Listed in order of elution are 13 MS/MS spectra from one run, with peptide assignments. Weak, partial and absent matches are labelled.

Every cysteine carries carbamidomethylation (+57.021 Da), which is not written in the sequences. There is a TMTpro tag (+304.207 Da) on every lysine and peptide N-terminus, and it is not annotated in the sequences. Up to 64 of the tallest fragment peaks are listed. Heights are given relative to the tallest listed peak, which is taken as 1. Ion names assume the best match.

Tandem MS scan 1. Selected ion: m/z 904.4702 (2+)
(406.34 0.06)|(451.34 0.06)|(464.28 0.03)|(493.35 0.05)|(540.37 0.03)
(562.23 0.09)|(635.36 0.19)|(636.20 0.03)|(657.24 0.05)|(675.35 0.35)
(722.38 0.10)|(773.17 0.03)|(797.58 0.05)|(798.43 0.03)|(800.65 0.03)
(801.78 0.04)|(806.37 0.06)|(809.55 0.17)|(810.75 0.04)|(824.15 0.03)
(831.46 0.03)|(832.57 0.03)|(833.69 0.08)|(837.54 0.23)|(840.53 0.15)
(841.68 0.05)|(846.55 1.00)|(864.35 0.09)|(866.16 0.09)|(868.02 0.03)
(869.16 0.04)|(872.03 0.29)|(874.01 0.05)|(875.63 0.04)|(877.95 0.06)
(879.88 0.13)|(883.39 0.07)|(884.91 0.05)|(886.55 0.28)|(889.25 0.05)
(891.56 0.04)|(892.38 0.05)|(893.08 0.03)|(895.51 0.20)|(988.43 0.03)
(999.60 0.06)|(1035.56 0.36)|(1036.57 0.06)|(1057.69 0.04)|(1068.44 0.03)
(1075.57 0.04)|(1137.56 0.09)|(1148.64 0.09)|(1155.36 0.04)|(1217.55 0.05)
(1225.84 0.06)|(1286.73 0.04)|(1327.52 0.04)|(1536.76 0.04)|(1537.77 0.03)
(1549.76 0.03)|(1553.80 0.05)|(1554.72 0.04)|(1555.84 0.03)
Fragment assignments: y1 +K = 451.34; y3 +PS = 635.36; y4 +S = 722.38; y5 +S = 809.55; y7 +PE = 1035.56; y8 +L = 1148.64; b1 +T = 406.34; b2 +S = 493.35; b6 = 999.60; y9-H3PO4 = 1217.55; b3-H3PO4 = 562.23; b4-H3PO4 = 675.35; b7-H3PO4 = 988.43; b7-H2O = 1068.44; b8-H3PO4 = 1075.57; p-H2O++ = 895.51; y3 isotope = 636.20; y5 isotope = 810.75; y7 isotope = 1036.57
Sequence: TSS(+79.97)LPESSPSK (0.95)
Modified residues: phosphorylation on S3; Mass error: -0.2 ppm

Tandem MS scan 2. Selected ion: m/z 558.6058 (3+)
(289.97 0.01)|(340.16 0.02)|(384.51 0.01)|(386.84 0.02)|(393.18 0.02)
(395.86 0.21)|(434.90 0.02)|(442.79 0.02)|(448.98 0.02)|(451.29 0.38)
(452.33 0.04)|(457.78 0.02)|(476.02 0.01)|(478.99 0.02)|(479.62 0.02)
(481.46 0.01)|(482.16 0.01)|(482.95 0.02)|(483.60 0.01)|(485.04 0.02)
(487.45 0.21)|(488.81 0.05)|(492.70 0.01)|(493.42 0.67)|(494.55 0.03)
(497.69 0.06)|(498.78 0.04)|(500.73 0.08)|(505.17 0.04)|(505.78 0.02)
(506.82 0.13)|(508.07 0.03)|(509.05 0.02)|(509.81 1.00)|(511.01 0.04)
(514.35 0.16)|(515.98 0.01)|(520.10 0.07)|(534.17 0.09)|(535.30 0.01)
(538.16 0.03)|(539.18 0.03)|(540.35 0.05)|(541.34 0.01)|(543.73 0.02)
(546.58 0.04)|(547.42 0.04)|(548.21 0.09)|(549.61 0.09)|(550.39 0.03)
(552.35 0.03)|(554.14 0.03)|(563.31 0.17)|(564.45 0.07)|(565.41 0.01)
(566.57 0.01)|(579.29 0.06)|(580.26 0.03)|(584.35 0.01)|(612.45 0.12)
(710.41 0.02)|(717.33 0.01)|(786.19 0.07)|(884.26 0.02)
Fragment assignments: y1 +K = 451.29; y4++ +PEL = 395.86; b5 = 884.26; b8++ +PEL = 612.45; b3-H3PO4 = 548.21; b7-H3PO4++ = 506.82; b8-H3PO4++ = 563.31; y7-H2O++ or y7-NH3++ = 549.61; y1 isotope = 452.33
Sequence: S(+79.97)SSAS(+79.97)PELK (0.40); else SS(+79.97)SAS(+79.97)PELK (0.30); else SSS(+79.97)AS(+79.97)PELK (0.25)
The peaks do not settle the modification site.

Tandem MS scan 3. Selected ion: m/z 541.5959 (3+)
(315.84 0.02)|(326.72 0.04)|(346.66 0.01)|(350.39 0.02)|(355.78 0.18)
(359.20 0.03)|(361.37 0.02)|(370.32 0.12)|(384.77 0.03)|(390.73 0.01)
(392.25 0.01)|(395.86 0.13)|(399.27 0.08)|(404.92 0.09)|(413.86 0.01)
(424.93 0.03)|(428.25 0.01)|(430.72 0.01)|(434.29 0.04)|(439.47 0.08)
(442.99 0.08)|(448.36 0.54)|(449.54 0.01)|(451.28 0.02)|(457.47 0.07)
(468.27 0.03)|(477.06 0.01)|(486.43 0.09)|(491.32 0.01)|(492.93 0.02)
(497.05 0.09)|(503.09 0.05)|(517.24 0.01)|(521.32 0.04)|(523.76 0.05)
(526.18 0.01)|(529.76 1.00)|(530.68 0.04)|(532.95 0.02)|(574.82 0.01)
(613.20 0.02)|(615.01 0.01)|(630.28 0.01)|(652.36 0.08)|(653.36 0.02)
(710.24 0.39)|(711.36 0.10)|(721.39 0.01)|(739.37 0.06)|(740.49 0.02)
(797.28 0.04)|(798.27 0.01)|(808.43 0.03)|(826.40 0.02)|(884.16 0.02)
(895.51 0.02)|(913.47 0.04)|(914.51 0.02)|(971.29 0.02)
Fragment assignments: y3 +PSR = 359.20; y6 +PSS(+79.97) = 710.24; y6++ = 355.78; y7 +S = 797.28; y7++ = 399.27; y9++ +SS = 486.43; b3 +SFI = 652.36; b4 +S = 739.37; b4++ = 370.32; b5 +S = 826.40; b6 +S = 913.47; b2-H2O = 521.32; b5-H2O = 808.43; b6-H2O++ = 448.36; b3 isotope = 653.36; y6 isotope = 711.36; b4 isotope = 740.49; y7 isotope = 798.27; b6 isotope = 914.51
Sequence: SFISSSPSS(+79.97)PSR (0.85); else SFISSSPSSPS(+79.97)R (0.10)
The peaks do not settle the modification site.
Modified residues: phosphorylation on S9; Mass error: -0.9 ppm

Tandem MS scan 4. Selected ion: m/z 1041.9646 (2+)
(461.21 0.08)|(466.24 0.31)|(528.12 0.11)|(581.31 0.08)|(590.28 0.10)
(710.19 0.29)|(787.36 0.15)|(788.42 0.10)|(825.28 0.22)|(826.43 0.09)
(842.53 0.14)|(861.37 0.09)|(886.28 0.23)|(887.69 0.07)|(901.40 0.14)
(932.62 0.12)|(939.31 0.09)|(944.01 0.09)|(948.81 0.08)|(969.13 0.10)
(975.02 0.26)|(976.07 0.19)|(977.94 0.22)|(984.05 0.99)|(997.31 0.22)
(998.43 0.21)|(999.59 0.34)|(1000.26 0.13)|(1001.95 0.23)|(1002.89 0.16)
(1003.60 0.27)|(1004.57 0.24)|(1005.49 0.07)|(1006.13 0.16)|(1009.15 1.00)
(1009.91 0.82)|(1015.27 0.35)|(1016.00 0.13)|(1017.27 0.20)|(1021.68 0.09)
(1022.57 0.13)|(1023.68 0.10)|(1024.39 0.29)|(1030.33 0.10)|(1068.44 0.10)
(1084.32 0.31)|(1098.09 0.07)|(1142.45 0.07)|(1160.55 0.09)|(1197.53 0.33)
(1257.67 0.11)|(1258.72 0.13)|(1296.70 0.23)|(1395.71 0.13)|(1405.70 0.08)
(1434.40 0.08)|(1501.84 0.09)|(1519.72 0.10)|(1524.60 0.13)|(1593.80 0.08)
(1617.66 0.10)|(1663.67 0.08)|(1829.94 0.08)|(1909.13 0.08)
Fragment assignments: y3 +YQR = 466.24; y4 +D = 581.31; y5 +E = 710.19; y6 +D = 825.28; y8 +GD = 997.31; y9 +S = 1084.32; y10 +L = 1197.53; y11 +V = 1296.70; y12 +V = 1395.71; y13 +E = 1524.60; b4 = 787.36; b5 +V = 886.28; b6 +L = 999.59; b9 +SGD = 1258.72; b12 +DED = 1617.66; y14-H3PO4 = 1593.80; b2-H3PO4 = 461.21; b3-H3PO4 = 590.28; b6-H3PO4 = 901.40; b7-H2O = 1068.44; b9-H3PO4 = 1160.55; b12-H3PO4 = 1519.72; y6 isotope = 826.43
Sequence: SS(+79.97)EVVLSGDDEDYQR (0.85); else S(+79.97)SEVVLSGDDEDYQR (0.15)
The peaks do not settle the modification site.
Modified residues: phosphorylation on S2; Mass error: +1.5 ppm

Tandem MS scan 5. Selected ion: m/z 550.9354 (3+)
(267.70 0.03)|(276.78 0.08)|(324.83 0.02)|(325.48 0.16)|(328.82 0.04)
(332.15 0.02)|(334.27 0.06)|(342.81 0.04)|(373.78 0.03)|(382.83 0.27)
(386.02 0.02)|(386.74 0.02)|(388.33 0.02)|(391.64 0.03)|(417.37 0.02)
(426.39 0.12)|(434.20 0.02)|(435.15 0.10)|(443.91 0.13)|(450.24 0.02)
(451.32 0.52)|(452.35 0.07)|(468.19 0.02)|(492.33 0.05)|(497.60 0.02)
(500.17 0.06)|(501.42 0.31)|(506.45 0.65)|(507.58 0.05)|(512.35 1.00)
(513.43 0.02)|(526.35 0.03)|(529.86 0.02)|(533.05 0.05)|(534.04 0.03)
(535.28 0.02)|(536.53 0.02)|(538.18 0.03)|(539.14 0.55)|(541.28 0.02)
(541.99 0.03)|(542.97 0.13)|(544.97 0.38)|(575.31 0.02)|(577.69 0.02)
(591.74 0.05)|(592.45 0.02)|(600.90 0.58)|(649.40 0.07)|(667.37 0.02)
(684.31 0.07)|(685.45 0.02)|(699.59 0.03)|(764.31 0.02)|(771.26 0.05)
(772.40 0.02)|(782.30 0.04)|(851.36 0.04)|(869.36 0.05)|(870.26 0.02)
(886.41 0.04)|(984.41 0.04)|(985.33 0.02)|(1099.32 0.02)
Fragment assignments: y1 +K = 451.32; y2++ +T = 276.78; y3 +D = 667.37; y3++ = 334.27; b5 = 984.41; b7++ +DT = 600.90; y3-H2O = 649.40; y4-H2O++ = 382.83; b3-H3PO4 = 684.31; b4-H3PO4 = 771.26; b5-H3PO4 = 886.41; b5-H3PO4++ = 443.91; b6-H3PO4++ = 501.42; b4-H2O++ or y5-H2O++ = 426.39; b4++ or y5++ = 435.15; p-H2O+++ = 544.97; y1 isotope = 452.35; b3-H3PO4 isotope = 685.45; b4-H3PO4 isotope = 772.40; b5 isotope = 985.33
Sequence: YS(+79.97)FSDDTK (0.75); else YSFS(+79.97)DDTK (0.25)
The peaks do not settle the modification site.

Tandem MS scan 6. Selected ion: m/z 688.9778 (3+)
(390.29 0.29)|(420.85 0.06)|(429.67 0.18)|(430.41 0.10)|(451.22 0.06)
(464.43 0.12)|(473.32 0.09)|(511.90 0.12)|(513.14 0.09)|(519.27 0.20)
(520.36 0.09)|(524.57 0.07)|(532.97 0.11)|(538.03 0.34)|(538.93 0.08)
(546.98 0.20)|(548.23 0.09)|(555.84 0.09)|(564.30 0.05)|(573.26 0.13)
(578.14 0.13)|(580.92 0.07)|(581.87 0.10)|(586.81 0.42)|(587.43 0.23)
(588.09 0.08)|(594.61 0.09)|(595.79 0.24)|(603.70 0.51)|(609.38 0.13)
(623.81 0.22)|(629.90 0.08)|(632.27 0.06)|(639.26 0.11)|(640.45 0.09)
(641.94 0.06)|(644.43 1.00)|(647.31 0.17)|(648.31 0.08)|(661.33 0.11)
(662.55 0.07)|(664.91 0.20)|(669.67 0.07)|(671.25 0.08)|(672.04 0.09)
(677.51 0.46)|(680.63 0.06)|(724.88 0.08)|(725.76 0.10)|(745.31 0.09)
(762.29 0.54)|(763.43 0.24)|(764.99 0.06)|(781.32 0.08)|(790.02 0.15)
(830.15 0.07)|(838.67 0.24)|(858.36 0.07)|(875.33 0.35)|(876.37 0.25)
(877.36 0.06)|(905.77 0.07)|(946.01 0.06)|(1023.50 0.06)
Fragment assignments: y3 +SQR = 390.29; y4 +E = 519.27; y7 +LDQ = 875.33; y8++ +F = 511.90; b3 +GSE = 578.14; b12++ = 838.67; b14++ +SQ = 946.01; b7-H3PO4++ = 473.32; b8-H3PO4++ = 546.98; b11-H3PO4++ = 724.88; b9-H3PO4++ or y10-H3PO4++ = 603.70; y5 or b4-H2O = 647.31; y6 or b5 = 762.29; y4 isotope = 520.36
Sequence: GSESPNS(+79.97)FLDQESQR (0.75); else GSES(+79.97)PNSFLDQESQR (0.20)
The peaks do not settle the modification site.

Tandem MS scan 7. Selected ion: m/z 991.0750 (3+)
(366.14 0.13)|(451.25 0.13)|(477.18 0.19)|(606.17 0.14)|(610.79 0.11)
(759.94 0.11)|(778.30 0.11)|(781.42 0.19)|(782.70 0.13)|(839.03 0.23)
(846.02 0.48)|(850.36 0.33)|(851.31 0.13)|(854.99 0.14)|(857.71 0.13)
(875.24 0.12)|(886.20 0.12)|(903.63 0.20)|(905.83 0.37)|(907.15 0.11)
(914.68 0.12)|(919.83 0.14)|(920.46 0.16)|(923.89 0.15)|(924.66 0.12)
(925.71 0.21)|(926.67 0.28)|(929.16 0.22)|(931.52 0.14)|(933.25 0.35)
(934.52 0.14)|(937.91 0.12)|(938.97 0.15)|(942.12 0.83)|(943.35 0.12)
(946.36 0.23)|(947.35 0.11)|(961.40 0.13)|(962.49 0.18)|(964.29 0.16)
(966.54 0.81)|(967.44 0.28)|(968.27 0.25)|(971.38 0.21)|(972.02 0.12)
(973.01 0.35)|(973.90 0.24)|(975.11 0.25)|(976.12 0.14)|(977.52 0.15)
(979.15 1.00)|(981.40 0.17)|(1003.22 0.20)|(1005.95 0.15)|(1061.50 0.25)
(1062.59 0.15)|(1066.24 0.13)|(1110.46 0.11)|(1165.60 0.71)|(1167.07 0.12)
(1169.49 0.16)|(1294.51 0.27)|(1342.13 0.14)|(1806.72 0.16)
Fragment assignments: y4 = 477.18; y5 +E = 606.17; y7 +DE = 850.36; y8 +E = 979.15; y9 +W = 1165.60; y10 +E = 1294.51; b7 = 981.40; b9 +ST = 1169.49; b12++ +S(+79.97)LD = 782.70; b14 +LE = 1806.72; b16++ +WE = 1061.50; b21++ = 1342.13; y8-H2O = 961.40; b14-H3PO4++ = 854.99; y7 isotope = 851.31
Sequence: STSGNDDSTS(+79.97)LDLEWEDEEGMNR (0.55); else STSGNDDS(+79.97)TSLDLEWEDEEGMNR (0.15); else STSGNDDST(+79.97)SLDLEWEDEEGMNR (0.10); else STS(+79.97)GNDDSTSLDLEWEDEEGMNR (0.05)
The peaks do not settle the modification site.

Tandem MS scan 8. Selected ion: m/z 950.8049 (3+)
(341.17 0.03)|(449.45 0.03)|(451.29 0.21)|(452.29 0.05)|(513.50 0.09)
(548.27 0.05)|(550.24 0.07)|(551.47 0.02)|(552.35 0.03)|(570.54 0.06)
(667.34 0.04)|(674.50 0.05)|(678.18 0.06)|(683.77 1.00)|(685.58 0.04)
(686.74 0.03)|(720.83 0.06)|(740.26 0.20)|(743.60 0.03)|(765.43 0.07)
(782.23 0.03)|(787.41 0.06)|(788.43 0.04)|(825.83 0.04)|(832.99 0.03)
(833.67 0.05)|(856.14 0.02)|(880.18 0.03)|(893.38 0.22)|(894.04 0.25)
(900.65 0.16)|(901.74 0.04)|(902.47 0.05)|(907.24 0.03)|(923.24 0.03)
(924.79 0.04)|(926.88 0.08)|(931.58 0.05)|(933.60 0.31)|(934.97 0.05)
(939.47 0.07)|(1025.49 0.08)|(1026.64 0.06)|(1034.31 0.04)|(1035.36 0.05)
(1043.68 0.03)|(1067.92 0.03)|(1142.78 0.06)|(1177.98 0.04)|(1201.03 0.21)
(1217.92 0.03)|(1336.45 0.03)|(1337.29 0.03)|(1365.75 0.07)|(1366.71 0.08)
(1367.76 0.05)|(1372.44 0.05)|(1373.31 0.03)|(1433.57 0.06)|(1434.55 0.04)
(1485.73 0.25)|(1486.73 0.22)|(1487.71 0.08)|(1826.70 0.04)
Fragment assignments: y1 +K = 451.29; y2 +V = 550.24; y4 +SQ = 765.43; y6 +PY = 1025.49; y6++ = 513.50; y9 +PEN = 1365.75; y9++ = 683.77; y10++ +L = 740.26; b6 = 787.41; b11 = 1372.44; b12 +L = 1485.73; b17++ = 1043.68; b20++ +SQV = 1201.03; y1 isotope = 452.29; y6 isotope = 1026.64; b11 isotope = 1373.31; b12 isotope = 1486.73
Sequence: GSPGALSS(+79.97)DSELPENPYSQVK (0.40); else GSPGALS(+79.97)SDSELPENPYSQVK (0.40); else GSPGALSSDS(+79.97)ELPENPYSQVK (0.20)
The peaks do not settle the modification site.

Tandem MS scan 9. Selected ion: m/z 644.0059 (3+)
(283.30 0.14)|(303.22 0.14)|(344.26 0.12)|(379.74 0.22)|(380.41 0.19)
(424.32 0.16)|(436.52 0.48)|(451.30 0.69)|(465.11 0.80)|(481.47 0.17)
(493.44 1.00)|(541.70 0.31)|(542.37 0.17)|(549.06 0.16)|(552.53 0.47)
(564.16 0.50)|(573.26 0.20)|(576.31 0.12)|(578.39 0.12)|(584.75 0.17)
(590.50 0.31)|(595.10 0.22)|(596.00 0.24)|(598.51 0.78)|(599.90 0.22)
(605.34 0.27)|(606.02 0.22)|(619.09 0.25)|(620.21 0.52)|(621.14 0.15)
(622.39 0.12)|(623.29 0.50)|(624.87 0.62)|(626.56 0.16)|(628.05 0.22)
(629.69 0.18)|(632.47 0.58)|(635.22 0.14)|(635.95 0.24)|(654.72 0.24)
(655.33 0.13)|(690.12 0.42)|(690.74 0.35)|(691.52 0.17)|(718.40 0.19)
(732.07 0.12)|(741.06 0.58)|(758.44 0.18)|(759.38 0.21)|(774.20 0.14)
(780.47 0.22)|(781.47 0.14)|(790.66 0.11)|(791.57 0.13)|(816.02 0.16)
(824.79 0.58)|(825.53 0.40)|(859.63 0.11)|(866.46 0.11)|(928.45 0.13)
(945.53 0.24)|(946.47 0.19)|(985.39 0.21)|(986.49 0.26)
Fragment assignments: y6 = 623.29; y10 = 945.53; b5 = 758.44; b7 +LG = 928.45; b9++ +GP = 541.70; b11++ +GP = 619.09; b12++ +A = 654.72; b16++ = 824.79
Sequence: TPLAALGGPGPAPTAAS(+79.97)P (0.90)
Modified residues: phosphorylation on S17; Mass error: +1.3 ppm

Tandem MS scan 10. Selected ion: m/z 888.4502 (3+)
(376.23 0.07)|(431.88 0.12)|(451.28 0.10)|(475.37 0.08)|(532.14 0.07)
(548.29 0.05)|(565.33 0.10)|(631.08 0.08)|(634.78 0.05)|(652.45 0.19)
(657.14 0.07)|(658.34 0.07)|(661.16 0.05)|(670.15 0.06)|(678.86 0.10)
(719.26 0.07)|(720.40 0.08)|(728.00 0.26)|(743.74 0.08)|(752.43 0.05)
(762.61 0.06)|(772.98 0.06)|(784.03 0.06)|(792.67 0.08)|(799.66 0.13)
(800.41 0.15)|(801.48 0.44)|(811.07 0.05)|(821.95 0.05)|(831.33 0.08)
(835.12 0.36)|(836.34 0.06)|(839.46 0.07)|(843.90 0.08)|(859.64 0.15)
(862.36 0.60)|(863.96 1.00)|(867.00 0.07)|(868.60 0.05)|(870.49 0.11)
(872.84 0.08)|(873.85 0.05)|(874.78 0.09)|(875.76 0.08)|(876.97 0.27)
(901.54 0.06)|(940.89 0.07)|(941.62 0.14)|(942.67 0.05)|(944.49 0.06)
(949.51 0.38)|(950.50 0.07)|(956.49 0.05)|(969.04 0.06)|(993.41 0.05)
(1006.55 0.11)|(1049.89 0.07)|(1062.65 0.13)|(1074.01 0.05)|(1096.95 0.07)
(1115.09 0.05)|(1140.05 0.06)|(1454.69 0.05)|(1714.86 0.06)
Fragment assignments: y1 +K = 451.28; y2 +N = 565.33; y3 +S = 652.45; y5 +PL = 862.36; y5++ = 431.88; y6 +S = 949.51; y6++ = 475.37; y7 +L = 1062.65; y11++ = 762.61; y15++ = 969.04; b1 +A = 376.23; b9++ = 634.78; b11 +DA = 1454.69; b11++ = 728.00; b12++ +F = 801.48; b13 +L = 1714.86; b16++ +SPL = 1006.55; b17++ +S = 1049.89; y2-NH3 = 548.29; b11-H3PO4++ = 678.86; b12-H3PO4++ = 752.43; y6 isotope = 950.50
Sequence: ASS(+79.97)PGPQMQDAFLSPLSNK (0.80); else AS(+79.97)SPGPQMQDAFLSPLSNK (0.20)
The peaks do not settle the modification site.

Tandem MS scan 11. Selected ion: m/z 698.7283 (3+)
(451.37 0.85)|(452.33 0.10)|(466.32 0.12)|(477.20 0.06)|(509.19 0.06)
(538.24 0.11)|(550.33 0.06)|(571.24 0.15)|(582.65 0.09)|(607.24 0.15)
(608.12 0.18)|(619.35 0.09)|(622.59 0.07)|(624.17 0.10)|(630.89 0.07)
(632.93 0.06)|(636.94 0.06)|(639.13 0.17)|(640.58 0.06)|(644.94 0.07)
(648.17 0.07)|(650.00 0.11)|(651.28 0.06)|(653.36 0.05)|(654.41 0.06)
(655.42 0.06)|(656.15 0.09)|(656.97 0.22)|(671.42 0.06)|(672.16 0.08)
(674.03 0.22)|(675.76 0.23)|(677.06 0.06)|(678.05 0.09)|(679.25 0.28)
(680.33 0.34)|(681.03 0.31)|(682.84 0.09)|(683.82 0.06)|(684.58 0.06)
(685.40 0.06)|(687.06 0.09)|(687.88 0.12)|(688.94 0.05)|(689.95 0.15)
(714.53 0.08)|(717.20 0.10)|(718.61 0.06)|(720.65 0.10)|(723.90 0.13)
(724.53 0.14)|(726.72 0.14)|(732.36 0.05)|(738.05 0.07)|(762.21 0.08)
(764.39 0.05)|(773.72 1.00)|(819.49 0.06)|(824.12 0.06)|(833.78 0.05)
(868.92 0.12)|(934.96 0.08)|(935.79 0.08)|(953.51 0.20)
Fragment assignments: y1 +K = 451.37; y2 +V = 550.33; y5++ +TIS(+79.97) = 466.32; y7++ +PI = 571.24; b6 = 953.51; b8++ +PI = 582.65; y3-H3PO4 = 619.35; b10-H2O++ = 680.33; b11-H3PO4++ = 723.90
Sequence: FASEITPITIS(+79.97)VK (0.85); else FASEITPIT(+79.97)ISVK (0.15)
The peaks do not settle the modification site.
Modified residues: phosphorylation on S11; Mass error: -1.9 ppm

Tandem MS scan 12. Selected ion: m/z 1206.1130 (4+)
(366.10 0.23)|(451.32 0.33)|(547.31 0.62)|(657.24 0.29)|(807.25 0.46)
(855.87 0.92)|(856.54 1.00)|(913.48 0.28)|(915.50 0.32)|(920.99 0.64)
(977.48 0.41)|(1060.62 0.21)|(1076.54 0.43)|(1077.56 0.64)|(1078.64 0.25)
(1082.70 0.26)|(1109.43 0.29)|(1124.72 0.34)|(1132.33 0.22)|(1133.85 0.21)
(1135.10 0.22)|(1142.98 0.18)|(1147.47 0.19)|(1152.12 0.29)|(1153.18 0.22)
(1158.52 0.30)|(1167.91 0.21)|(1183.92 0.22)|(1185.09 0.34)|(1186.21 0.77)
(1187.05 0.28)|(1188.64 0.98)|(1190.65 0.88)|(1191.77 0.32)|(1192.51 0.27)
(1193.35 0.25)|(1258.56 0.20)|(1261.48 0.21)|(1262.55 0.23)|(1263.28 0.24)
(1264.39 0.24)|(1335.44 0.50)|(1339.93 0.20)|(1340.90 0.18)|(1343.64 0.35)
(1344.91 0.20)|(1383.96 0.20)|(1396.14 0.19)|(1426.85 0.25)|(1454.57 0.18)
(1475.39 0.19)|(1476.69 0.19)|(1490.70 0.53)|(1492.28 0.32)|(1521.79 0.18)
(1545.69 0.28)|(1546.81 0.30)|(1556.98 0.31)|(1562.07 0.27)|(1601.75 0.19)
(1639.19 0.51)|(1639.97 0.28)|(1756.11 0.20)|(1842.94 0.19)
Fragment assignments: y1 +K = 451.32; y7 = 1077.56; y13++ = 855.87; y15++ +LE = 977.48; y24++ = 1454.57; y25++ +A = 1490.70; y28++ +PTV = 1639.19; b2 +EI = 547.31; b6 = 915.50; b8 +QD = 1158.52; b10 +GQ = 1343.64; b12 +SD = 1545.69; b15 +PTV = 1842.94; b23++ = 1335.44; b26++ +SIL = 1492.28; y7-NH3 = 1060.62; y7 isotope = 1078.64; b12 isotope = 1546.81
Sequence: EIPGTLQDGQSDPTVASQQLADLSILEPQGS(+79.97)PSGAEQQIK (0.85)
Modified residues: phosphorylation on S31; Mass error: -0.5 ppm

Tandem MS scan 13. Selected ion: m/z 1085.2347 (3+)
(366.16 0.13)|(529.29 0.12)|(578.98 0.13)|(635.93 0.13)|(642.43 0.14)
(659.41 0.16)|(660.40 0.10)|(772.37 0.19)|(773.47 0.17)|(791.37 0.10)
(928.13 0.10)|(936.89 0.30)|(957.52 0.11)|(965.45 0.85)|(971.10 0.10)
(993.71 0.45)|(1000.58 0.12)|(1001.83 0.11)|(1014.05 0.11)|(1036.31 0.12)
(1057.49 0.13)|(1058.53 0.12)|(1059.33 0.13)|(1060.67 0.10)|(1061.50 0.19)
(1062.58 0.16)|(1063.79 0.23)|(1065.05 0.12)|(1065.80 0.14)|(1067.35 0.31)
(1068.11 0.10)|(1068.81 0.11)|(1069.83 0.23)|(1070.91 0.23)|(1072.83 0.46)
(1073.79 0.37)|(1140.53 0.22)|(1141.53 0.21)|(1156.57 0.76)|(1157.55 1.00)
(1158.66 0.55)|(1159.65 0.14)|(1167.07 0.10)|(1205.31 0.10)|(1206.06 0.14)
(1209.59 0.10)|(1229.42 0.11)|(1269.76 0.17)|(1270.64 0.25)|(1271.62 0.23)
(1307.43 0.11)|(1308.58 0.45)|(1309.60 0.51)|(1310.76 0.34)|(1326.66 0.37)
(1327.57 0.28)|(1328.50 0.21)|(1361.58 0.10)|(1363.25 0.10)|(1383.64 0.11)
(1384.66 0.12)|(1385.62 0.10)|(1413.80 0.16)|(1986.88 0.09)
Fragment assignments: y5 = 529.29; y6 +I = 642.43; y10 = 1059.33; y11 +P = 1156.57; y11++ = 578.98; y12 +L = 1269.76; y19++ = 1014.05; y20++ +S = 1057.49; b7 = 1140.53; b9 +SV = 1326.66; b10 +G = 1383.64; b14++ = 936.89; b22++ = 1363.25; b8-H2O = 1209.59; b9-H2O = 1308.58; b9-NH3 = 1309.60; b16-H3PO4++ = 1000.58; b9-NH3 isotope = 1310.76; b9 isotope = 1327.57
Sequence: QLANS(+79.97)LESVGPIDYILPSCGIIVSAPR (0.85)
Modified residues: phosphorylation on S5; Mass error: +1.0 ppm

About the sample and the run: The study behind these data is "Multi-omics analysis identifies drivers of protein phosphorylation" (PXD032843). Species sampled: Mus musculus. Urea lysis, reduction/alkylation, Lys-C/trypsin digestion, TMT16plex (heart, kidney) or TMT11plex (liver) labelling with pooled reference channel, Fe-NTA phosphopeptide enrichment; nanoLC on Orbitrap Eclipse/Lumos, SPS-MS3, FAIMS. Sample details: strain: Collaborative Cross strains (mixed in multiplex); material: kidney; treatment: fasted 6 hours; extract: Fe-NTA phosphopeptide enrichment; multiplexed samples: male and female mice of 58 Collaborative Cross strains plus pooled reference. The proteins were cleaved with trypsin. Fragmentation type: CID. Fragments were measured at unit resolution, so match them within 0.5 m/z.